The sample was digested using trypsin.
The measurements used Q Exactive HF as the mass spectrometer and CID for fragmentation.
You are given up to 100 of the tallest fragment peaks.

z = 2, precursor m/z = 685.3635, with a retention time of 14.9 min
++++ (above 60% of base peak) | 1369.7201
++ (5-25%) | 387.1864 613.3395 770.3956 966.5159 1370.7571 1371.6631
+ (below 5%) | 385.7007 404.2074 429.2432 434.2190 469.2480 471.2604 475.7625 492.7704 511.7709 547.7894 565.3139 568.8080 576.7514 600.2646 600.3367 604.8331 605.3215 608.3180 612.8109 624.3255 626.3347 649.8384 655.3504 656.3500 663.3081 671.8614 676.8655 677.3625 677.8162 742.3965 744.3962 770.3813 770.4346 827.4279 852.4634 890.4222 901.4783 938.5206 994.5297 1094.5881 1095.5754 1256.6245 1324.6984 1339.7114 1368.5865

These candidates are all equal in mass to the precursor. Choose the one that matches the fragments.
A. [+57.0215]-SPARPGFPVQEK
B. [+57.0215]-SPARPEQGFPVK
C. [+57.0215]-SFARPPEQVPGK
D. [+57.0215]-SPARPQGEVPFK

Chosen: A ([+57.0215]-SPARPGFPVQEK). b and y ion matches: 10 for A, 3 for B, 1 for C and 3 for D.

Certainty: good, 85%
Matched peaks: b7^2 385.70 | y3-17 387.19 | y3 404.21 | b4 469.25 | b10^2 547.79 | y5 600.34 | y11-17^2 604.83 | b6-18 605.32 | y11^2 613.34 | int(PGFPVQ) 626.33 | a7 742.40 | b7 770.40 | y8 901.48 | a9 938.52 | b9 966.52 | b10 1094.59 | p 1369.72